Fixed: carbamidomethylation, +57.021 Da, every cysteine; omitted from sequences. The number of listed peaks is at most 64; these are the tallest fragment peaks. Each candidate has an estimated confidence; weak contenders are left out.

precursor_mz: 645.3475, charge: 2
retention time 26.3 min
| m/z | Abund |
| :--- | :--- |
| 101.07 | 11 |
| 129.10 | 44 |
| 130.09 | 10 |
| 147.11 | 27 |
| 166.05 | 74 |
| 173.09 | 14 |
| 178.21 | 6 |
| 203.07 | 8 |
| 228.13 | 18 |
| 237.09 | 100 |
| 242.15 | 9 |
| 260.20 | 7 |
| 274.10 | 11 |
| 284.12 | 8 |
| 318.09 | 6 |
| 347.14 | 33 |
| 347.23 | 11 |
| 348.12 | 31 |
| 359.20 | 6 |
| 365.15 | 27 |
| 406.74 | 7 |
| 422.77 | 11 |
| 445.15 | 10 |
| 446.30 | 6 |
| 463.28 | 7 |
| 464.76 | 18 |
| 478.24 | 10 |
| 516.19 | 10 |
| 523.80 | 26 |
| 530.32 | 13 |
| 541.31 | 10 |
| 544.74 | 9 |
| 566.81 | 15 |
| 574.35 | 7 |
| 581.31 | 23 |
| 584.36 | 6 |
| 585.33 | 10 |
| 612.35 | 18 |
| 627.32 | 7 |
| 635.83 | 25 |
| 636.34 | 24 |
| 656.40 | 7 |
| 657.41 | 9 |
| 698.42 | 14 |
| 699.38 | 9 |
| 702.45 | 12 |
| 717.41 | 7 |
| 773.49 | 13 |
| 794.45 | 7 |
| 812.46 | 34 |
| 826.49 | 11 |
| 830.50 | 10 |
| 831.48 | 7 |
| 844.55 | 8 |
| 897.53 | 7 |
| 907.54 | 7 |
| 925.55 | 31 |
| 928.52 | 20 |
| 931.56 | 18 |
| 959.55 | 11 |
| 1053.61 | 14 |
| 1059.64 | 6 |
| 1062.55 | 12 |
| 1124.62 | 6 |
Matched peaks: 166.05 = y1+ +M[Oxidation]; 237.09 = y2+ +A; 365.15 = y3+ +Q; 478.24 = y4+ +I; 1062.55 = y10+; 228.13 = b2+ +VQ; 541.31 = b5+ +NKA; 612.35 = b6+ +A; 699.38 = b7+ +S; 812.46 = b8+ +L; 406.74 = b8++; 925.55 = b9+ +I; 463.28 = b9++; 1053.61 = b10+ +Q; 1124.62 = b11+ +A; 173.09 = y2-CH4SO+; 347.14 = y3-H2O+; 348.12 = y3-NH3+; 794.45 = b8-H2O+; 907.54 = b9-H2O+; 636.34 = prec-H2O++; 242.15 = internal IQ; 101.07 = immonium Q
Proposed peptide: VQNKAASLIQAM[Oxidation]
Confidence: very strong, 99%
Elemental formula: C54H96N16O18S
Calculated mass: 1288.6809 Da
Error: -0.4 ppm
Intensity explained: 51%
Backbone bonds with an ion: 8 of 11
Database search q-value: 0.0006
Precursor neutral mass: 1288.680 Da
Residues whose order the peaks leave open: V1-Q2, N3-A5

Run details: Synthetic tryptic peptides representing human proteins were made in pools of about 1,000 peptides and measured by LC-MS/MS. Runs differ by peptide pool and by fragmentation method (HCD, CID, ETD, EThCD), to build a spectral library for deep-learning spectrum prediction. The sample: run type: standard; material: synthetic tryptic peptide pool. Peptides were fragmented with HCD and the spectra were recorded on Orbitrap Fusion ETD. Source: synthetic peptides.